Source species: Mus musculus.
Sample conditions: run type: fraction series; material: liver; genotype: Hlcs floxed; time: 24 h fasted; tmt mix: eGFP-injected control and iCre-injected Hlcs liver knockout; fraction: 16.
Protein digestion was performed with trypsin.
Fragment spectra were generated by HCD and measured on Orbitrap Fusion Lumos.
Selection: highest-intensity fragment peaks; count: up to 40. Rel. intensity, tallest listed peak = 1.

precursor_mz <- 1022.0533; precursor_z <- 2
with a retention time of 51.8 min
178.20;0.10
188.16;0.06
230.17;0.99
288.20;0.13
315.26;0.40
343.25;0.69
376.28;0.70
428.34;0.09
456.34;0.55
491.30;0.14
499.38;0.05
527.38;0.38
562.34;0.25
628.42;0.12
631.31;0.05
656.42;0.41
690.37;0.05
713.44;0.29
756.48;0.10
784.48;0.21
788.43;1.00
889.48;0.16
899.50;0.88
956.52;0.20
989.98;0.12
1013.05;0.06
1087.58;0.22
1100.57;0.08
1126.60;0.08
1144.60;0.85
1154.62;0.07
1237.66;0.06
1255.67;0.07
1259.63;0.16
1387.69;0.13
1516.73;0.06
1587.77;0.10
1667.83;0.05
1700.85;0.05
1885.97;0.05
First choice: [+229.1629]-IIAEGAN[+0.9840]GPTTPEADK[+229.1629], very high, 99%
Molecular formula: C83[13C]8H149N19[15N]2O31
Monoisotopic mass: 2042.0937 Da
Precursor mass error: -0.8 ppm
Bond coverage: 13 of 15
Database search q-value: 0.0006
Residues the ladder does not order: P9-T10, P12-E13
Interpreted peaks: intact tag at 230.17 | a(1) at 315.26 | b(1) at 343.25 | y(1) at 376.28 | a(2) at 428.34 | b(2) at 456.34 | y(2) at 491.30 | a(3) at 499.38 | b(3) at 527.38 | y(3) at 562.34 | a(4) at 628.42 | b(4) at 656.42 | b(5) at 713.44 | a(6) at 756.48 | b(6) at 784.48 | y(5) at 788.43 | y(6) at 889.48 | b(7) at 899.50 | b(8) at 956.52 | parent-H2O++ at 1013.05 | y(8) at 1087.58 | y(9)-H2O at 1126.60 | y(9) at 1144.60 | b(10) at 1154.62 | b(11)-H2O at 1237.66 | b(11) at 1255.67 | y(10) at 1259.63 | y(12) at 1387.69 | y(13) at 1516.73 | y(14) at 1587.77 | b(15) at 1667.83 | y(15) at 1700.85